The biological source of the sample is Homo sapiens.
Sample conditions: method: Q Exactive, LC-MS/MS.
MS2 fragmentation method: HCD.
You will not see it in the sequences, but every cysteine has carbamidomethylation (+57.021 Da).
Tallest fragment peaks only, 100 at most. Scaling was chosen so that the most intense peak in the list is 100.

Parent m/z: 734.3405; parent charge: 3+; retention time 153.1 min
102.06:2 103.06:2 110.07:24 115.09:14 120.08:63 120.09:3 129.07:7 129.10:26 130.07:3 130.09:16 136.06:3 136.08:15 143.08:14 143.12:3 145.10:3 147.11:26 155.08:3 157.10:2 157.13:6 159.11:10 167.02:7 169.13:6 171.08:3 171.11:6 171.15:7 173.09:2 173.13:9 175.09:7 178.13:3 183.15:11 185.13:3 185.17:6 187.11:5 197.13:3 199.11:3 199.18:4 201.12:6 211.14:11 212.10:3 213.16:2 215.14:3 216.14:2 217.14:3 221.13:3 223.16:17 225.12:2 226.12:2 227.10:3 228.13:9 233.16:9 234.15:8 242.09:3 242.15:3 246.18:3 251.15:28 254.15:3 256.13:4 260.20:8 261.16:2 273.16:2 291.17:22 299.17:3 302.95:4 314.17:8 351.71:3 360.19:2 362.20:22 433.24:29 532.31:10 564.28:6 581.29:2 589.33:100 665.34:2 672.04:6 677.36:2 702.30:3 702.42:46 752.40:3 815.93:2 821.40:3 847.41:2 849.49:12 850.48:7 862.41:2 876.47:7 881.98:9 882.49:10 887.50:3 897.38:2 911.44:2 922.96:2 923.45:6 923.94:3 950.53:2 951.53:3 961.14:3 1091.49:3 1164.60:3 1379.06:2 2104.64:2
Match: [Acetyl]-LDCTTAGWGSCTFIGVAAGSK (confident, 99%)
Modified residues: acetylation on the N-terminus
Calculated mass: 2199.9929 Da
From protein: All-trans-retinol dehydrogenase [NAD(+)] ADH4 (ADH4, P08319)
Position in protein: 285-305
Protein's organism: Homo sapiens
Measured neutral mass: 2200.000 Da
Order not shown by the fragments: L1-C11
Peak labels:
* 147.11 = y1
* 234.15 = y2
* 291.17 = y3
* 362.20 = y4
* 433.24 = y5
* 532.31 = y6
* 589.33 = y7
* 702.42 = y8
* 351.71 = y8^2+
* 849.49 = y9
* 950.53 = y10
* 129.10 = y1-H2O
* 130.09 = y1-NH3
* 216.14 = y2-H2O
* 273.16 = y3-H2O
* 173.09 = y4-NH3^2+
* 115.09 = AA-CO internal
* 129.07 = AG internal
* 143.08 = AA internal
* 143.12 = IG-CO internal
* 157.10 = GV internal
* 171.11 = IG internal
* 228.13 = GVA internal
* 233.16 = FI-CO internal
* 242.15 = VAA internal
* 261.16 = FI internal
* 299.17 = GVAA internal
* 120.08 = immonium F
* 951.53 = y10 13C